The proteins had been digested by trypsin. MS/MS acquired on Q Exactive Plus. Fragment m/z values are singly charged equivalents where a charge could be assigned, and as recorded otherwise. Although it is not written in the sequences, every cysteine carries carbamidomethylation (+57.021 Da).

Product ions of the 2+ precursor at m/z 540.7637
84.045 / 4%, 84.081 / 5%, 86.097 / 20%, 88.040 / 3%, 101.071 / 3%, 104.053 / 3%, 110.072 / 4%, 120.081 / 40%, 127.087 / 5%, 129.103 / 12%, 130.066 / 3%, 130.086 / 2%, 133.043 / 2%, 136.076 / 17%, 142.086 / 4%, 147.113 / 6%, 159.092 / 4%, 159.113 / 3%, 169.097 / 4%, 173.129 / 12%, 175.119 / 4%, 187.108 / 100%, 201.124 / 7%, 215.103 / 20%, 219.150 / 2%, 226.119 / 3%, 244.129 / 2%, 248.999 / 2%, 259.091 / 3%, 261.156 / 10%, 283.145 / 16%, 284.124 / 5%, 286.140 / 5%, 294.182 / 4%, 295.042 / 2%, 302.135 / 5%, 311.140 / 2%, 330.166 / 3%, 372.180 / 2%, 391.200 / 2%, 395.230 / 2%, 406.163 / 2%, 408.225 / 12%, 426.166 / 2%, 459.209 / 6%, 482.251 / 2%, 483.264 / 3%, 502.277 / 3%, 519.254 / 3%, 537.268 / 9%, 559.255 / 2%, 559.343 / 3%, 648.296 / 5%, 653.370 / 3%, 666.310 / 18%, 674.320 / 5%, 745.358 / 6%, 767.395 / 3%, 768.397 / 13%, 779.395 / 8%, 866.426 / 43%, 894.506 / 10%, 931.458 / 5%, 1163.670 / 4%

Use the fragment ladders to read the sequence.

The neutral mass is 1079.513 Da for the 2+ precursor at m/z 540.7637.

Stepping through the y ions from the C-terminus, beginning from water plus a proton (19.018):
y1 147.113: +128.095 = K
y2 261.156: +114.043 = N
y3 408.225: +147.069 = F
y4 537.268: +129.043 = E
y5 666.310: +129.042 = E
y6 779.395: +113.085 = L/I
y7 866.426: +87.031 = S
The whole peptide (MH+) lies 214.09 above the last y ion, matching a gap that could be D + V

From a start of one proton (1.007), the b ions read from the N-terminal end:
b2 215.103: +214.096 = a gap that could be D + V
b3 302.135: +87.032 = S

What the steps support is (214.096 Da)SLEEFNK; they leave the rest open. L is written for L/I.

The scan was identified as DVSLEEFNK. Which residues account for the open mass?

- DV: calculated 214.095, observed 214.096
The whole peptide comes to 1079.514 Da, against 1079.513 measured.

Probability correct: 0.99
Ion assignments: immonium E-H2O at 84.05 | immonium K-NH3 at 84.08 | immonium L/I at 86.10 | a1 at 88.04 | immonium F at 120.08 | y1-H2O at 129.10 | y1-NH3 at 130.09 | y1 at 147.11 | internal SL-CO at 173.13 | a2 at 187.11 | internal SL at 201.12 | b2 at 215.10 | y2-NH3 at 244.13 | internal EE at 259.09 | y2 at 261.16 | b3-H2O at 284.12 | b3 at 302.14 | internal SLE at 330.17 | internal LEE at 372.18 | y3-NH3 at 391.20 | internal EEF at 406.16 | y3 at 408.23 | internal SLEE at 459.21 | y4-H2O at 519.25 | y4 at 537.27 | y5-H2O at 648.30 | y5 at 666.31 | y6 at 779.40 | y7 at 866.43